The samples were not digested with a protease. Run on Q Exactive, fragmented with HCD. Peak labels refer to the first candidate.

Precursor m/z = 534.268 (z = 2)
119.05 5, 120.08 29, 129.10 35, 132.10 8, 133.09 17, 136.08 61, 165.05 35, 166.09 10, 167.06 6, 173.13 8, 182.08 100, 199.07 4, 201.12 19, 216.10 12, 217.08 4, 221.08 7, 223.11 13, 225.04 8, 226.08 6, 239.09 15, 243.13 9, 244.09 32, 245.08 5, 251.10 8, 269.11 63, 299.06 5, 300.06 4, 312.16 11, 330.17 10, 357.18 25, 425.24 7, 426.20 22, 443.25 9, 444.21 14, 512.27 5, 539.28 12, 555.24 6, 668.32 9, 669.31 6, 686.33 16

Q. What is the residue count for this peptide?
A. Number of residues: 9.

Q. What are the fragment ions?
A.
- y1 +Y, 182.08
- y2 +S, 269.11
- b2 +NE, 244.09
- b3 +L, 357.18
- b4 +S, 444.21
- b6 +IE, 686.33
- y2-H2O, 251.10
- b2-H2O, 226.08
- b4-H2O, 426.20
- b5-H2O, 539.28
- b6-H2O, 668.32
- b6-NH3, 669.31
- a2, 216.10
- int. LS-CO, 173.13
- int. LS, 201.12
- int. EL, 243.13
- int. ELS-H2O, 312.16
- int. ELS, 330.17
- int. ELSI, 443.25
- Imm-Y, 136.08

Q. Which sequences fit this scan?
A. NELSIELSY
Assignment confidence: 99%
Other possibilities: n/a

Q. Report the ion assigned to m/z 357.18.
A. m/z 357.18 is assigned as b3, that is, the first 3 residues (NEL), charge 1+.

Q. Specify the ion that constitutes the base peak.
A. The peak at m/z 182.08 is the ion y1, which here means the last residue (Y), charge 1+.

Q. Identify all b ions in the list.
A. b2, b3, b4 and b6.